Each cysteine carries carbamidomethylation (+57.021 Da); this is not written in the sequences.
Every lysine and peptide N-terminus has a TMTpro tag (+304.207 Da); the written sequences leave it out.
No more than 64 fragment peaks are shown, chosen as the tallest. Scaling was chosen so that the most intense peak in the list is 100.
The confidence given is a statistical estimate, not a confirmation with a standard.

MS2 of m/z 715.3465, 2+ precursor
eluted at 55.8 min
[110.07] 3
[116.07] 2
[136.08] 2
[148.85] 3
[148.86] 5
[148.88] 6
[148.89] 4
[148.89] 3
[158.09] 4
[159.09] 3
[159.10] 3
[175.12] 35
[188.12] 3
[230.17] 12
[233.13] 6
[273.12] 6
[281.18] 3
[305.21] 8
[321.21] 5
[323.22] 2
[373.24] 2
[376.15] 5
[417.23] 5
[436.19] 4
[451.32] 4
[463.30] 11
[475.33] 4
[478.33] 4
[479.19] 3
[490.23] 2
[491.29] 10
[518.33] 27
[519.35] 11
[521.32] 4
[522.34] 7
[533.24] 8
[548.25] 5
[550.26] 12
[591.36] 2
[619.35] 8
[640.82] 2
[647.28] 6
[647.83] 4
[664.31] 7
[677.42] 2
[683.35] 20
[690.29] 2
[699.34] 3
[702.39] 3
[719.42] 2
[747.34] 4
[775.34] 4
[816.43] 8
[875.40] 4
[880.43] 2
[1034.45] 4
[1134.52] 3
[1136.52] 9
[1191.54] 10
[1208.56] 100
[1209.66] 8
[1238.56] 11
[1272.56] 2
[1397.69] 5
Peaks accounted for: y1 +R (175.12); y4 +PYD (550.26); y5 +N (664.31); b1 +W (491.29); b2 +Q (619.35); b4 +M[+15.9949]N (880.43); y1-NH3 (158.09); y2-NH3 (273.12); y3-NH3 (436.19); y4-NH3 (533.24); y5-NH3 (647.28); y6-CH4SO (747.34); y7-CH4SO (875.40); b3-CH4SO (702.39); b4-CH4SO (816.43); a1 (463.30); a2 (591.36); parent-CH4SO(2+) (683.35); internal-PYD (376.15); imm. Y (136.08); imm. W (159.09); intact tag (305.21)
Top candidate: WQM[+15.9949]NPYDR
ID confidence: 99%
PTMs: oxidation on M3
Formula: C57[13C]7H93N15[15N]2O18S
Error: +0.3 ppm
Backbone bonds with an ion: 5 of 7
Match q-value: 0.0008
Protein match: ATP-dependent RNA helicase DDX1 (Ddx1, Q91VR5)
Residues: 91-98
Species: Mus musculus
Stretches of unproven order: P5-D7

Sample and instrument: Sample source (organism): Mus musculus. Conditions of this sample: material: chondrocytes; extract: total protein (unenriched); fraction: 03. Digestion was done with trypsin. Instrument for these spectra: Orbitrap Fusion Lumos.